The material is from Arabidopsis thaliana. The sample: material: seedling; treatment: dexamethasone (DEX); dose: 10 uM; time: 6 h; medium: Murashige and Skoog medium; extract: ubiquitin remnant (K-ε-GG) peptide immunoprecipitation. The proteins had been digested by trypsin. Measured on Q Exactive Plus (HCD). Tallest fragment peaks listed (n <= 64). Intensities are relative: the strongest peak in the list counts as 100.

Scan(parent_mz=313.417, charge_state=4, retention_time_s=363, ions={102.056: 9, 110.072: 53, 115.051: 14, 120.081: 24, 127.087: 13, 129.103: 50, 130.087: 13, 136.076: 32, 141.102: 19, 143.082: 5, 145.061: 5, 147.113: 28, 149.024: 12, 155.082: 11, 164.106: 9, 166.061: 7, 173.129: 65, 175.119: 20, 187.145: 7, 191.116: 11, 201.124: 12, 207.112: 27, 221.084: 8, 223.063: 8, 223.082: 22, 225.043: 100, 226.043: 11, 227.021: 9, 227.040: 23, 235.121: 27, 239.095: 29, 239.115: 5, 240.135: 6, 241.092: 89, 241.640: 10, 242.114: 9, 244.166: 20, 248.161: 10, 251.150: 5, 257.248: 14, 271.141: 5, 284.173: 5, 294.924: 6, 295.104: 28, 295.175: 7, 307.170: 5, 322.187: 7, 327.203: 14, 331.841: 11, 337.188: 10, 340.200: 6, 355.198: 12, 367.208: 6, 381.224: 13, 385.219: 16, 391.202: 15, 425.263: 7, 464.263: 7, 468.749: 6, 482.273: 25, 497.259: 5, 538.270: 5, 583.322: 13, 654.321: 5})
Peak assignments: 102.06 -> Imm-E, 110.07 -> Imm-H, 129.10 -> y1-H2O, 130.09 -> y1-NH3, 147.11 -> y1, 173.13 -> a2, 191.12 -> y3(2+), 201.12 -> b2, 240.14 -> b3-H2O, 284.17 -> y2, 327.20 -> a4, 331.84 -> y8(3+), 337.19 -> b4-H2O, 355.20 -> b4, 381.22 -> y3, 497.26 -> y8(2+), 654.32 -> y6
Sequence: SLGPK[GG]GSEPHK (0.99)
Share of listed intensity explained: 30%
Backbone bonds with an ion: 7 of 10
Observed mass: 1249.639 Da
Stretches of unproven order: S1-L2, G6-E8